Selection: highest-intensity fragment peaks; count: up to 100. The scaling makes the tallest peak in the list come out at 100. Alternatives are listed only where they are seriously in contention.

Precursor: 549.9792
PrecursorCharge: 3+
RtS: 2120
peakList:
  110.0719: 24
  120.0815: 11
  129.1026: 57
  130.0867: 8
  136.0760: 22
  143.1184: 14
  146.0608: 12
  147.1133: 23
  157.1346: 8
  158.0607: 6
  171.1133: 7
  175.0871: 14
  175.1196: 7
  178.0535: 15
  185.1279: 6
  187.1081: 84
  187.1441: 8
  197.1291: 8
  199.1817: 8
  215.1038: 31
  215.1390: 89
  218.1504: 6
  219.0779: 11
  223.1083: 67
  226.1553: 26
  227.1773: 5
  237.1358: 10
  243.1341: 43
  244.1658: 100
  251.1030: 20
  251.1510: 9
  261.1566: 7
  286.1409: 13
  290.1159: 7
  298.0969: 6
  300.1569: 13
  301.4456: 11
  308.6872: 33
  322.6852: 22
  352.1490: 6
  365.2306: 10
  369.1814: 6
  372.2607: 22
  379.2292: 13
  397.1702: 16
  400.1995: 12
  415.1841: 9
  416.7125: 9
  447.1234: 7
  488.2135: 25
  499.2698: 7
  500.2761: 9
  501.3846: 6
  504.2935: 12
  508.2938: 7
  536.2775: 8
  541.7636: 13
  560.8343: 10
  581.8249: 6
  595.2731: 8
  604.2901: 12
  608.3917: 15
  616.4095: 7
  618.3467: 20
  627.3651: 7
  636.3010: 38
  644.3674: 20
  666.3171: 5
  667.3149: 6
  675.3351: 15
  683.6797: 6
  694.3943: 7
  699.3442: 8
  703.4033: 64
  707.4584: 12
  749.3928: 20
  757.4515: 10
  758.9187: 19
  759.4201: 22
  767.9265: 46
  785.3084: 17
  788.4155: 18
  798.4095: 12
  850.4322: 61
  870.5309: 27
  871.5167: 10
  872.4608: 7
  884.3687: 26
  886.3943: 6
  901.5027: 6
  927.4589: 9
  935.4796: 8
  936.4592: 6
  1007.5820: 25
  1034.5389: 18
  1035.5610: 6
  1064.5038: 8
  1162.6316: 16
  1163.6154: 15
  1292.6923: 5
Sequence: IEGIDIHYVHVKPK
Confidence in the match: very high
Next best: none in contention
Matched intensity: 43% | Backbone bonds with an ion: 12 of 13 | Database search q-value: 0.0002 | Protein: Epoxide hydrolase (ephx1, Q7ZVB4) | Residues: 120-133
Annotated peaks: y1 (147.1133); y2 (244.1658); y3 (372.2607); y5 (608.3917); y6 (707.4584); y7 (870.5309); y8 (1007.5820); y8^2 (504.2935); y9^2 (560.8343); y10^2 (618.3467); y12^2 (703.4033); y13^2 (767.9265); b2 (243.1341); b3 (300.1569); y1-18 (129.1026); y1-17 (130.0867); y2-18 (226.1553); y12-18^2 (694.3943); y13-18^2 (758.9187); y13-17^2 (759.4201); a2 (215.1390); internal-GID (286.1409); internal-HVK (365.2306); internal-HYV (400.1995); internal-EGID (415.1841); internal-YVHV (499.2698); imm. H (110.0719); imm. Y (136.0760)

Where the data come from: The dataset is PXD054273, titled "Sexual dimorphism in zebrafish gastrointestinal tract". Derived from Danio rerio. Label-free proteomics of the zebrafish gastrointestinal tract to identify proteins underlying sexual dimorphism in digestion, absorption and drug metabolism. Digestion was done with trypsin. Spectra were acquired by HCD fragmentation; the instrument was Q Exactive HF.